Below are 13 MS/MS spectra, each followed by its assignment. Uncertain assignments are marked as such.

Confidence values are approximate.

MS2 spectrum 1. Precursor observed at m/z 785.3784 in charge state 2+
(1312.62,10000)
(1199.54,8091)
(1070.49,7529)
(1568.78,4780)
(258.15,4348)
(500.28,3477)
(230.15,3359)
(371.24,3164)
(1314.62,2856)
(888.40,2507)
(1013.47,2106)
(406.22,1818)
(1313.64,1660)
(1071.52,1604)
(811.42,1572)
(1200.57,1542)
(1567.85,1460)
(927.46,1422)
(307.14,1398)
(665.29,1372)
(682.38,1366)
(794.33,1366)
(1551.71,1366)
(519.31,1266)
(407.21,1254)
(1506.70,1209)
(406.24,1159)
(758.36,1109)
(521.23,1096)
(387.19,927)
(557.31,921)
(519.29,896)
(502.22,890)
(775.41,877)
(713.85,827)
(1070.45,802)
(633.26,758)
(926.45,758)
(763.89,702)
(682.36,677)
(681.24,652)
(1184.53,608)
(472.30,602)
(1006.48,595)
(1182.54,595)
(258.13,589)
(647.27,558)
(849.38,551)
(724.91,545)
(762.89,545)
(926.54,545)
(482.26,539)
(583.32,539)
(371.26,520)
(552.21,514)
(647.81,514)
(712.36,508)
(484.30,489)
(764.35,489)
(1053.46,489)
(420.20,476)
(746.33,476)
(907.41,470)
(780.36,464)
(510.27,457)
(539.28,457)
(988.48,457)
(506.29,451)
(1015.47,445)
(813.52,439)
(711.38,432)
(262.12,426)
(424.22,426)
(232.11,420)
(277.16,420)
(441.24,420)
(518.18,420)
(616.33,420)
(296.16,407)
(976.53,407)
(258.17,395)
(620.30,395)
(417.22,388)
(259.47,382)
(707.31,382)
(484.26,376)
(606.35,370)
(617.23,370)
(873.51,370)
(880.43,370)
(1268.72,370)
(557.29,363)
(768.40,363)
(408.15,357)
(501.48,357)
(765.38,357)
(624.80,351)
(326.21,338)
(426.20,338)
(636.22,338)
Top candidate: (+57.02)-SILEGSDEYLVC(+57.02)K
Match confidence: 60%
Peak annotations: a2 = 230.15, b2 = 258.15, int YL = 277.16, y2 = 307.14, b3 = 371.24, int LEGS = 387.19, y3 = 406.22, int DEY = 408.15, b4-H2O = 482.26, b4 = 500.28, y4 = 519.29, b5-H2O = 539.28, b5 = 557.29, y11-H2O++ = 647.81, y5 = 682.36, y6 = 811.42, b8 = 888.40, y7 = 926.45, y8 = 1013.47, y9-NH3 = 1053.46, y9 = 1070.49, y10 = 1199.54, y11 = 1312.62

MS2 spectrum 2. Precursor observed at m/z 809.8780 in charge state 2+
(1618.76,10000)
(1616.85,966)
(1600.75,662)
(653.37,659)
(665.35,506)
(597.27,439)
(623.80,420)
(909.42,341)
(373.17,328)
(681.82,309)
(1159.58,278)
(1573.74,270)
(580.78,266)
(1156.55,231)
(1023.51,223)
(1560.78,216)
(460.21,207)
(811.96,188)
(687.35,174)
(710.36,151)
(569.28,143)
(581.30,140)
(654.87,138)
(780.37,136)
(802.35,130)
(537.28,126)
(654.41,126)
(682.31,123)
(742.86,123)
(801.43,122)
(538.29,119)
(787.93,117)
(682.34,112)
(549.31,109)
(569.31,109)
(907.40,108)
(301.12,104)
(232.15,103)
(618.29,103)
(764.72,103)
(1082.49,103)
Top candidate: (+57.02)-SLDSHIEDQFASGR
Match confidence: 35%
Peak annotations: b3 = 373.17, b4 = 460.21, y5 = 537.28, b5 = 597.27, y11++ = 623.80, y6 = 665.35, b6 = 710.36, y7 = 780.37, y8 = 909.42, b9 = 1082.49, y10 = 1159.58, precursor = 1618.76

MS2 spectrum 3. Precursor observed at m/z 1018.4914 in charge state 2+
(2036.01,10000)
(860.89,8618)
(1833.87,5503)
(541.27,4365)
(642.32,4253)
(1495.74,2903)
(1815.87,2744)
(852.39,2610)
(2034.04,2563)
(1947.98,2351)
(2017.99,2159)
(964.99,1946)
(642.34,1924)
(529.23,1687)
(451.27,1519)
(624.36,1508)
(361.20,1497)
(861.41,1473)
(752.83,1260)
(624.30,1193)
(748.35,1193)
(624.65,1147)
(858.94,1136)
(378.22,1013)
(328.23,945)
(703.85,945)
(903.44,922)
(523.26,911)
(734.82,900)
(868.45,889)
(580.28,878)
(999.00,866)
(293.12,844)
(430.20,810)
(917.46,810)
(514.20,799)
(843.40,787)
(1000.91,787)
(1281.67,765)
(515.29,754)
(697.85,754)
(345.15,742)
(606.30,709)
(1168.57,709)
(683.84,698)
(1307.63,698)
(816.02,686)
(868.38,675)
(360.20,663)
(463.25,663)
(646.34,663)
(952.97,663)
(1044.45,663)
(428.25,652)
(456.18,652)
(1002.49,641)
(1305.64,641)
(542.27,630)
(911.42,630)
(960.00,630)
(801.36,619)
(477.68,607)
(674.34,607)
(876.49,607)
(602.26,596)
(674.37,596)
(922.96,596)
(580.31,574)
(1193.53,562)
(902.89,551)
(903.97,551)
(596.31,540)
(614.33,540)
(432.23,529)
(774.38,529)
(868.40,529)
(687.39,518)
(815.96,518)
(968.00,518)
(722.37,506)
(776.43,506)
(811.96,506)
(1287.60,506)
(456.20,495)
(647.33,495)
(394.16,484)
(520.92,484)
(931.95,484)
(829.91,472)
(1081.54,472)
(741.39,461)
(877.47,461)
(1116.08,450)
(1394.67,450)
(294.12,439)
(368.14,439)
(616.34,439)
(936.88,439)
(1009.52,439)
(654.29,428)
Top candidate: LTYYTPEYETKDTDILA
Match confidence: 99%
Mods: none
Explained intensity: 34%
Specificity: one end was not made by the enzyme
Peak annotations: b4-H2O = 523.26, int TYYT = 529.23, b4 = 541.27, a5 = 614.33, b5-H2O = 624.30, b5 = 642.32, y6 = 647.33, y12++ = 697.85, y13++ = 748.35, b12++ = 752.83, b14++ = 860.89, b7 = 868.40, y15++ = 911.42, y10 = 1168.57, y12 = 1394.67, y13 = 1495.74, b15-H2O = 1815.87, b15 = 1833.87

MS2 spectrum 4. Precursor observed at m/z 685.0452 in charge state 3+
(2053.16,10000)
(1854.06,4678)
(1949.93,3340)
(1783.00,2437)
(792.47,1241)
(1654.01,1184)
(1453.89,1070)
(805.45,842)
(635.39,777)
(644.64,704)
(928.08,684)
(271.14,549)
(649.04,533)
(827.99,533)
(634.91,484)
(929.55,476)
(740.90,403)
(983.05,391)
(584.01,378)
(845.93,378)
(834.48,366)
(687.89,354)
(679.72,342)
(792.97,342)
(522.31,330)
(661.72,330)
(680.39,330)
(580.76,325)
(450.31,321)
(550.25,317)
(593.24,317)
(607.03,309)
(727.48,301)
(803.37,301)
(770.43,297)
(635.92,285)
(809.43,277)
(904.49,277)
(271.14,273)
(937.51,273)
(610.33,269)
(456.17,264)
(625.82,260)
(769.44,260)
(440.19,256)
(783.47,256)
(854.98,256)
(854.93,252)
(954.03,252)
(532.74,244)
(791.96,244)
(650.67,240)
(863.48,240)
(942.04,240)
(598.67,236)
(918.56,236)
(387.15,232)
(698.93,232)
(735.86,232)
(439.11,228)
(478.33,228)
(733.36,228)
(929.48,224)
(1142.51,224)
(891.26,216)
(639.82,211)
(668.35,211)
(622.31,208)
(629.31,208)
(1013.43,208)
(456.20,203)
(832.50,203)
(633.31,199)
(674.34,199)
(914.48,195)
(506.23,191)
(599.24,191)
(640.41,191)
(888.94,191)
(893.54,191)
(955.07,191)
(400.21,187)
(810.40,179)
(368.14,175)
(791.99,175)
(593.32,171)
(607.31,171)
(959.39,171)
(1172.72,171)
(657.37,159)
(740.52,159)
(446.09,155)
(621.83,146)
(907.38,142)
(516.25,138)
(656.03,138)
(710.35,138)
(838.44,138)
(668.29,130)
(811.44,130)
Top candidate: unassigned

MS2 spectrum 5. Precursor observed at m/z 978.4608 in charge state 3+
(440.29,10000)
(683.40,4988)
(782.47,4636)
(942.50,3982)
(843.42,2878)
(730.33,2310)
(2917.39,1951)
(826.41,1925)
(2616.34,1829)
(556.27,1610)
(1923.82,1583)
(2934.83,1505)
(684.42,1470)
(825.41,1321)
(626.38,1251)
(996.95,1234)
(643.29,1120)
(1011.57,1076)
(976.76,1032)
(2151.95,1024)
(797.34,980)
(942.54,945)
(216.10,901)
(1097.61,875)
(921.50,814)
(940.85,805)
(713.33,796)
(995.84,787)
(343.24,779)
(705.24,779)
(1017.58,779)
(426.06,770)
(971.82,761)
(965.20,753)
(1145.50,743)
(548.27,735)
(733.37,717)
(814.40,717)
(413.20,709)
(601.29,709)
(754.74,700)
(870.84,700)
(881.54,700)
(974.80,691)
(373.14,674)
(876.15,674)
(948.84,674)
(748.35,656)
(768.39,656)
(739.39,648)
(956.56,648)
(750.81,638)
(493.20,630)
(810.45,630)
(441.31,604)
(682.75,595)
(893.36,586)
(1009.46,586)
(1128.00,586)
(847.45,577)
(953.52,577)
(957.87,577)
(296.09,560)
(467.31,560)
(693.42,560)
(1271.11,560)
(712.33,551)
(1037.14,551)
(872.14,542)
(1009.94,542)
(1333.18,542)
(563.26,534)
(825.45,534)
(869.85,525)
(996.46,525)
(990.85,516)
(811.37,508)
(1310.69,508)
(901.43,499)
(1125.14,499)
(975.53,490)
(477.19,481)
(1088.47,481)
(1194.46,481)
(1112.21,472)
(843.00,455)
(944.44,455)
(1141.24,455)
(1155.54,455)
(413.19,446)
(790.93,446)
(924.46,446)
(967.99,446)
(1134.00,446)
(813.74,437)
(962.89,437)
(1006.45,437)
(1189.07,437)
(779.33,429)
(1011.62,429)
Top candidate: PLESESSIVYDDEEENSEVVGWPPVK
Match confidence: 90%
Mods: none
Explained intensity: 43%
From protein: Auxin-responsive protein IAA29 (IAA29, Q93WC4)
Residues: 77-102
Specificity: one end was not made by the enzyme
Peak annotations: y3 = 343.24, y4 = 440.29, int VYDD = 493.20, b5 = 556.27, y5 = 626.38, b6 = 643.29, y6 = 683.40, b7-H2O = 712.33, b7 = 730.33, y7 = 782.47, b8-H2O = 825.41, b8 = 843.42, y8 = 881.54, b9 = 942.50, y17++ = 996.46, y17++ isotope = 996.95, y10 = 1097.61, b17 = 1923.82, b19 = 2151.95

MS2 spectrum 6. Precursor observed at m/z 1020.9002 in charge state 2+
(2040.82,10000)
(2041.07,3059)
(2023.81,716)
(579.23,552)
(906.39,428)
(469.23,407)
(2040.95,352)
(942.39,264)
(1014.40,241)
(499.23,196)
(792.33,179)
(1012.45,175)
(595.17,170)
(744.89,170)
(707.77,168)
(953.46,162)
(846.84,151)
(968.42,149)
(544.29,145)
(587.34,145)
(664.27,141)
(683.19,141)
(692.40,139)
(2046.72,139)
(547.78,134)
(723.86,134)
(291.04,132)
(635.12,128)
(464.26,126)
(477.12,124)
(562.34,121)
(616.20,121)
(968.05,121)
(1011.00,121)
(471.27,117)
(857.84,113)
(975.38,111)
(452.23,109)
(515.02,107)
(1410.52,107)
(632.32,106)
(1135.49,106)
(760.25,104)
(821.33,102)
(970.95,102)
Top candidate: PLEEYC(+57.02)NDNPETDEC(+57.02)R
Match confidence: 60%
Peak annotations: b4 = 469.23, y4 = 579.23, b6 = 792.33

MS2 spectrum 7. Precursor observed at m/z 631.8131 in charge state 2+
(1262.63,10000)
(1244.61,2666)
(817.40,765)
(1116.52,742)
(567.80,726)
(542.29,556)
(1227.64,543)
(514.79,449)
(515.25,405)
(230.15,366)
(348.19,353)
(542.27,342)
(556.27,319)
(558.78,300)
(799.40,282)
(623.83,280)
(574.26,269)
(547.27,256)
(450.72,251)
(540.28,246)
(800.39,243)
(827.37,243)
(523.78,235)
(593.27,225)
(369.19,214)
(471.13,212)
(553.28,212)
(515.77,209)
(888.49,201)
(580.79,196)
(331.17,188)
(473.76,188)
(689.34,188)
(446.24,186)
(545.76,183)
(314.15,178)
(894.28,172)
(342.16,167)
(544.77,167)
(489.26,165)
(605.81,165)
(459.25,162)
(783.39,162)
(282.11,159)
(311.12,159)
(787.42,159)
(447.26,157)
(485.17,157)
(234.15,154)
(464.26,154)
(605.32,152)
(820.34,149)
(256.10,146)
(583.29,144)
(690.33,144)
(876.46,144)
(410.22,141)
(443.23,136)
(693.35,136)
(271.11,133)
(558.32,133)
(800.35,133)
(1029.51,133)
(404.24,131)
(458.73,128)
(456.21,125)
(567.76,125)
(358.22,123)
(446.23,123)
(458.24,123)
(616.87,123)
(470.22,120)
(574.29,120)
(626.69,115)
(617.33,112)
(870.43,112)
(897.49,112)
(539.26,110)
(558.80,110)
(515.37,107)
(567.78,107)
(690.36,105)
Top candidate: ESTKQFH(+57.02)NSK
Match confidence: 40%
Peak annotations: y2 = 234.15, y3-NH3 = 331.17, y3 = 348.19, b4 = 446.23, b8++ = 515.25, y8++ = 523.78, y4 = 542.27, b5-H2O = 556.27, y9-NH3++ = 558.78, b5 = 574.29, y5 = 689.34, y6-H2O = 799.40, y6-NH3 = 800.39, y6 = 817.40, y8-NH3 = 1029.51, b9 = 1116.52, precursor = 1262.63

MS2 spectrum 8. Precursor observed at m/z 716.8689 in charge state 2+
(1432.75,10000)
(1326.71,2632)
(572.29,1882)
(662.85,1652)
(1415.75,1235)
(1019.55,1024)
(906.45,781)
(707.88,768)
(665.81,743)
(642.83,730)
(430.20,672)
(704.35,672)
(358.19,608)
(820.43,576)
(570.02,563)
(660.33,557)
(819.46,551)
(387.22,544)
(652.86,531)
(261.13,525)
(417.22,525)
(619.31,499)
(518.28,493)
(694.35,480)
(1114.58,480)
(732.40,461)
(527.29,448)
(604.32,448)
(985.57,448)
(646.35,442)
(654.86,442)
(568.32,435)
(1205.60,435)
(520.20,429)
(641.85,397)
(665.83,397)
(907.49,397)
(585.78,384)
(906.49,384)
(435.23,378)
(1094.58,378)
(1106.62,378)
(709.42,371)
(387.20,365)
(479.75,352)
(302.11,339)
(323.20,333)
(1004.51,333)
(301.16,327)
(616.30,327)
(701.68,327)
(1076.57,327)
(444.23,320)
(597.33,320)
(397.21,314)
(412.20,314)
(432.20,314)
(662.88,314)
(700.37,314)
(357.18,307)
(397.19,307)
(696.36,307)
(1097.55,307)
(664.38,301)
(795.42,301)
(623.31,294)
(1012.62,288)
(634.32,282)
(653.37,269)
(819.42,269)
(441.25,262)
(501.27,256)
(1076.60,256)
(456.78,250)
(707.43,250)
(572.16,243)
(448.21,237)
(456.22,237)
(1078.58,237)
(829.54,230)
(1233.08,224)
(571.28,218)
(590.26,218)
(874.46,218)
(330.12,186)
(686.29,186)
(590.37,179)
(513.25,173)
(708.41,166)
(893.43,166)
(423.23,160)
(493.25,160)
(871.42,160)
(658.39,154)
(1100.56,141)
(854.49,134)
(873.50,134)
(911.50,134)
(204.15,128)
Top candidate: INEGLSSGKVEN(+0.98)GK
Match confidence: 35%
Peak annotations: b3 = 357.18, y4-H2O = 430.20, b9-NH3++ = 435.23, y10-H2O++ = 501.27, y13++ = 660.33, precursor-H2O++ = 707.88, y7 = 732.40, y8 = 819.42, y9 = 906.45, y10 = 1019.55, y11 = 1076.57, b11-NH3 = 1097.55, b11 = 1114.58, y12 = 1205.60

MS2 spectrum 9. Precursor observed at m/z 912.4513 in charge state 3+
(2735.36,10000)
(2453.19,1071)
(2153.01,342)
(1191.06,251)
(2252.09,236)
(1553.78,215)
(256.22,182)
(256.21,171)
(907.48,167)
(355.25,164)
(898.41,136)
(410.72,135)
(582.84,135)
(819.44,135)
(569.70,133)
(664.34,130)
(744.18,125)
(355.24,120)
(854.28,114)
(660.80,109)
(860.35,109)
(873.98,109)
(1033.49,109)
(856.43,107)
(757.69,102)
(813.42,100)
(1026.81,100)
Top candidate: (+57.02)-LLAEVASSHSRDTEFESPYALEAR
Match confidence: 35%
Peak annotations: a2 = 256.21, b3 = 355.24, y7 = 819.44, y21++ = 1191.06, b14 = 1553.78, y19 = 2153.01, y20 = 2252.09, precursor = 2735.36

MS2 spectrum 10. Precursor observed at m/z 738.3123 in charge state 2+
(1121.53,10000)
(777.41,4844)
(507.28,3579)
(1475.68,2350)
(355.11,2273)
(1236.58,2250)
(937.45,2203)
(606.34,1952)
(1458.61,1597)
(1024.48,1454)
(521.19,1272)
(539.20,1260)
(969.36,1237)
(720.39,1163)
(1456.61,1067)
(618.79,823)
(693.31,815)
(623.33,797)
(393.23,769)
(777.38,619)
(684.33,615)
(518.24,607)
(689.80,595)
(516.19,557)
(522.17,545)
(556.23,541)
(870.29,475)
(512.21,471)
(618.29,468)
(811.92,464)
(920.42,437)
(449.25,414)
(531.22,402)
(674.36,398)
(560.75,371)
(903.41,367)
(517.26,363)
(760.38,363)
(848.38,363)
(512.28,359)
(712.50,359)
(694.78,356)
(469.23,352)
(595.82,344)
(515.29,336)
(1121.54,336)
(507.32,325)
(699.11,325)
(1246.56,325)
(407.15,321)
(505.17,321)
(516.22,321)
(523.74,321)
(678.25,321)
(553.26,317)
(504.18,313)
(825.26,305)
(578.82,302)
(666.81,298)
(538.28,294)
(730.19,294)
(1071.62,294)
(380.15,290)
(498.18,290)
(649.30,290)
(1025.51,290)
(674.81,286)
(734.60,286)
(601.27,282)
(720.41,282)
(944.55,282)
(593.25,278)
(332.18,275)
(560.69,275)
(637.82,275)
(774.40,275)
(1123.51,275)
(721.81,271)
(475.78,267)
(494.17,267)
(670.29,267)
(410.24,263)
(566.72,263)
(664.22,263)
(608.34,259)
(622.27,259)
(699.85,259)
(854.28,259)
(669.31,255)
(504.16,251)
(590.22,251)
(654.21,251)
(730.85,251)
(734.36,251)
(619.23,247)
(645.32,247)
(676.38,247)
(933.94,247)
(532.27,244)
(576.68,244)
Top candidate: C(+57.02)PN(-17.03)PSC(+57.02)GNVNFAR
Match confidence: 60%
Peak annotations: b3 = 355.11, y3 = 393.23, y8++ = 469.23, y4 = 507.28, int PSC(+57.02)GN = 516.19, b5-H2O = 521.19, b5-NH3 = 522.17, b5 = 539.20, y11-NH3++ = 601.27, y5 = 606.34, y12-H2O++ = 649.30, y6 = 720.39, y7-NH3 = 760.38, y7 = 777.41, b8 = 870.29, y8-NH3 = 920.42, y8 = 937.45, b9 = 969.36, y9 = 1024.48, y10 = 1121.53

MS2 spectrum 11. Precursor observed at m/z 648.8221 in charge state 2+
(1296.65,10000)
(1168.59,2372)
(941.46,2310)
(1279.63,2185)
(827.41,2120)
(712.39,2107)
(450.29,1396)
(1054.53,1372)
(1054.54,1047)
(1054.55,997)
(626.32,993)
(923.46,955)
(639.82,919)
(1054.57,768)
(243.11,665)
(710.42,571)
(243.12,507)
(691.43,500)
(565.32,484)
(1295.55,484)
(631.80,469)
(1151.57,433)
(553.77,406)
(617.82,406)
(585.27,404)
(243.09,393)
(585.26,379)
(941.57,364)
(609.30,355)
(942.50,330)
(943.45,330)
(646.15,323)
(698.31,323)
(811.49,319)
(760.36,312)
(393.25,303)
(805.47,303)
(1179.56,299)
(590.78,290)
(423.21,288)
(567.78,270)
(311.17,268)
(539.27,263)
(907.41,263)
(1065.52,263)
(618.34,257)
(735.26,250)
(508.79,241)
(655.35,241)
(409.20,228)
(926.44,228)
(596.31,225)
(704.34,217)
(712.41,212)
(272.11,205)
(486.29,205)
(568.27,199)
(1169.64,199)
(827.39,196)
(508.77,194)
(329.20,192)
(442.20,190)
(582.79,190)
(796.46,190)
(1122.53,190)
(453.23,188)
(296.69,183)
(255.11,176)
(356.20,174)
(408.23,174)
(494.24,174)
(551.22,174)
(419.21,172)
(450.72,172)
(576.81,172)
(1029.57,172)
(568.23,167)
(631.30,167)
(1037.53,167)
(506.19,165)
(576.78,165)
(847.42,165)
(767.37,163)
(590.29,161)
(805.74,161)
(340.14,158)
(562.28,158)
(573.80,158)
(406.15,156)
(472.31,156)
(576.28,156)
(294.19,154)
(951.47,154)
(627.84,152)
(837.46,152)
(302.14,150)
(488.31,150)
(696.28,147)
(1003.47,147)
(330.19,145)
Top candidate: (+57.02)-ANLNDFDRFK
Match confidence: 85%
Mods: carbamidomethylation on the N-terminus
Explained intensity: 52%
Peak annotations: b2 = 243.11, y2 = 294.19, b3 = 356.20, int FDR = 419.21, y3 = 450.29, y4 = 565.32, b5-NH3 = 568.23, y9-NH3++ = 576.28, b5 = 585.26, precursor-H2O++ = 639.82, y5 = 712.39, y6 = 827.41, y7-H2O = 923.46, y7 = 941.46, b8 = 1003.47, y8-NH3 = 1037.53, y8 = 1054.53, y9-NH3 = 1151.57, y9 = 1168.59, precursor = 1296.65

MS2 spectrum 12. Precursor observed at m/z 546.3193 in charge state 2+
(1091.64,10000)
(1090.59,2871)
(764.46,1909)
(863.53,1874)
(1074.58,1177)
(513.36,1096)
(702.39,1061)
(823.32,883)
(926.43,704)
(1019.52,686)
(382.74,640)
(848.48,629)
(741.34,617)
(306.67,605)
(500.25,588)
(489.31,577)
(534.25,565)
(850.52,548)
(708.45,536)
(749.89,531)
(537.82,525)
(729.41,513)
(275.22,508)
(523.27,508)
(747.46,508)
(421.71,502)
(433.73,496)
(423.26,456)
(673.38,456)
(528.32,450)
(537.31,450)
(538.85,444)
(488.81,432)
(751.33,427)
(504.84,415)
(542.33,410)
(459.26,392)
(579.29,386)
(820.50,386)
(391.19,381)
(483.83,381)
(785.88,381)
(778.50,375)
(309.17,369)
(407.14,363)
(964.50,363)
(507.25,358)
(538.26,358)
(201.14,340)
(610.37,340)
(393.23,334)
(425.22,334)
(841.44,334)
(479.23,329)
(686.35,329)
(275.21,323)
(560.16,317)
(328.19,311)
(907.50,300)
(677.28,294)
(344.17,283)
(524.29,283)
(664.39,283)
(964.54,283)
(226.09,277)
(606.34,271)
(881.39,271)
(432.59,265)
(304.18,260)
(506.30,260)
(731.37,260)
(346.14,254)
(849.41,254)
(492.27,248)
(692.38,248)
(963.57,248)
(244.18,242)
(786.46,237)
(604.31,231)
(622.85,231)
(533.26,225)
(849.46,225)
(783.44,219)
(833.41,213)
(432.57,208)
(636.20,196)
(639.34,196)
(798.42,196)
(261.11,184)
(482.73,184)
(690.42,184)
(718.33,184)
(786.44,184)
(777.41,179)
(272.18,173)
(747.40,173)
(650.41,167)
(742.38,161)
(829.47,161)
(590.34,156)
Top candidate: DIVGH(+57.02)RLPK
Match confidence: 40%
Peak annotations: b3 = 328.19, y6++ = 382.74, y8++ = 488.81, y4 = 513.36, precursor-H2O++ = 537.31, b5 = 579.29, y5-NH3 = 690.42, y6 = 764.46, b7 = 848.48, y7 = 863.53, precursor = 1091.64

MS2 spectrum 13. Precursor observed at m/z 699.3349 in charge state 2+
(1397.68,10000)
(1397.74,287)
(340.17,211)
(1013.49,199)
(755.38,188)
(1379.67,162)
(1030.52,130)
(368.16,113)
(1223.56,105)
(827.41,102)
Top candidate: (+57.02)-FYWAPTREDR
Match confidence: 40%
Peak annotations: a2 = 340.17, b2 = 368.16, y6-H2O = 755.38, y7-NH3 = 827.41, y8-NH3 = 1013.49, y8 = 1030.52, b9 = 1223.56

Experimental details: Sample organism: Arabidopsis thaliana. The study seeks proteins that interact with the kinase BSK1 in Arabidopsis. Seedling proteins extracted in sucrose/Tris buffer, anti-GFP magnetic bead immunoprecipitation, DTT reduction, iodoacetamide alkylation, trypsin digestion; Easy-nLC 1200 coupled to timsTOF Pro LC-MS/MS. The digest was prepared with trypsin. Spectra were recorded on timsTOF Pro using CID fragmentation.